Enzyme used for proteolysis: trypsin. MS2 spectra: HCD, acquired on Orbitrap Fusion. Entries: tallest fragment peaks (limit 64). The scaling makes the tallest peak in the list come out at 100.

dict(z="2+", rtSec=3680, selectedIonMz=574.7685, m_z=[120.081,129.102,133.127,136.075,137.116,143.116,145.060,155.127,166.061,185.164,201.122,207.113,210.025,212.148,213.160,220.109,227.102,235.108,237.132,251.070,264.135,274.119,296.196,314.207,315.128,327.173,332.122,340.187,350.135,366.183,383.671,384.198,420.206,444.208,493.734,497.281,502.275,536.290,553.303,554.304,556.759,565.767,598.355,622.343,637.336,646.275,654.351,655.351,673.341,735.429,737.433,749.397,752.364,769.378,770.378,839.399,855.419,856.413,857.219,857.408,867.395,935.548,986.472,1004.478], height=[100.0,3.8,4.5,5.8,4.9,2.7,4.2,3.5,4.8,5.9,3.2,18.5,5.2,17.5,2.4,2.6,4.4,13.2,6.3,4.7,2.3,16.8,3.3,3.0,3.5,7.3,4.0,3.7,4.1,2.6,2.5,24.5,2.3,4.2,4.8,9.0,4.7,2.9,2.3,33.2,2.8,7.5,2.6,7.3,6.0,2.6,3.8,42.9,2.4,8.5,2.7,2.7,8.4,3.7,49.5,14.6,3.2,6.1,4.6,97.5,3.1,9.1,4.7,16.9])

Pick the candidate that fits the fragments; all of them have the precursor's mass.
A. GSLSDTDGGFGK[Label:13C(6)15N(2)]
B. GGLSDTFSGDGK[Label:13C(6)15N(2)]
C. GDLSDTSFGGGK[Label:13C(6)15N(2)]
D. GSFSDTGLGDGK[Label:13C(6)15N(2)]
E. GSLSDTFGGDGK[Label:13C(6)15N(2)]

GSFSDTGLGDGK[Label:13C(6)15N(2)], labeled D. In terms of matched b and y ions, the counts are 4 for A, 4 for B, 2 for C, 11 for D and 6 for E.

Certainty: confident
Identified fragments: 120.081 imm(F), 137.116 y1-H2O, 145.060 b2, 155.127 y1, 207.113 int SF-CO, 212.148 y2, 235.108 int SF, 264.135 a3, 274.119 b3-H2O, 327.173 y3, 332.122 int FSD-H2O, 350.135 int FSD, 366.183 y4-H2O, 384.198 y4, 420.206 y9-H2O++, 493.734 y10-H2O++, 497.281 y5, 536.290 y6-H2O, 554.304 y6, 565.767 p-H2O++, 637.336 y7-H2O, 655.351 y7, 752.364 y8-H2O, 770.378 y8, 839.399 y9-H2O, 857.408 y9, 986.472 y10-H2O, 1004.478 y10